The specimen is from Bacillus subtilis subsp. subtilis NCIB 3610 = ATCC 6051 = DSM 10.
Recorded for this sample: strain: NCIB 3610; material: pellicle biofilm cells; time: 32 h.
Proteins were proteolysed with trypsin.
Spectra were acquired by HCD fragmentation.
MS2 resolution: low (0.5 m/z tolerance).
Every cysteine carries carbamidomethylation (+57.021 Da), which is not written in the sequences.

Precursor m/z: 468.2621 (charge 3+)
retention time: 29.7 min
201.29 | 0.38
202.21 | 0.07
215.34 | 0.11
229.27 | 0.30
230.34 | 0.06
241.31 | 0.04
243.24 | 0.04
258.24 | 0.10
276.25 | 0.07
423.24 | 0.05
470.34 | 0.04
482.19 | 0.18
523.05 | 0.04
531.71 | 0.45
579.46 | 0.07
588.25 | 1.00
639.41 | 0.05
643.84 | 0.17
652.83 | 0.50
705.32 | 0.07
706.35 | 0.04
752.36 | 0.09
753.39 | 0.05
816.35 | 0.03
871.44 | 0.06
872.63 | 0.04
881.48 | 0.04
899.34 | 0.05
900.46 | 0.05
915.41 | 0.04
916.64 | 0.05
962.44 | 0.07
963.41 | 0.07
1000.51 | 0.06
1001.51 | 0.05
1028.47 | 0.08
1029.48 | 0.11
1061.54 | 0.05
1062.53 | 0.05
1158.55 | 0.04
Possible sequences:
1. VEIVTRPANFEK (confidence 99%)
Elemental formula: C63H103N17O19
Calculated mass: 1401.7616 Da
Mass error: +2.0 ppm
Share of listed intensity explained: 69%
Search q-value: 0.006
Organism: Bacillus subtilis
Observed mass: 1401.764 Da
Fragment matches:
201.29 a(2)
229.27 b(2)
258.24 y(2)-H2O
276.25 y(2)
482.19 y(8)^2 or b(9)-NH3^2
531.71 y(9)^2
588.25 y(10)^2
643.84 y(11)-NH3^2 or y(11)-H2O^2
652.83 y(11)^2
705.32 y(6)
706.35 y(6)+i
962.44 y(8)
1061.54 y(9)